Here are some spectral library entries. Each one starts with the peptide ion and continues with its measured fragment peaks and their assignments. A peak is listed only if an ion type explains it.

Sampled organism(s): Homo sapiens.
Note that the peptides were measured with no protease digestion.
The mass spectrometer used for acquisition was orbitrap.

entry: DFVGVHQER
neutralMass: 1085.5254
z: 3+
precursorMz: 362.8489
# mz,intensity,ion
120.081,358,F immonium
158.093,29,y1-NH3
175.119,127,y1
235.108,461,a2
263.103,37,b2
266.125,33,int(HQ)
294.157,34,int(GVH)
304.162,57,y2
414.211,26,y3-H2O
415.193,31,y3-NH3
432.221,279,y3
552.254,40,y4-NH3
569.280,999,y4
668.349,114,y5
725.371,444,y6
824.439,82,y7
Confidence: confident, 99%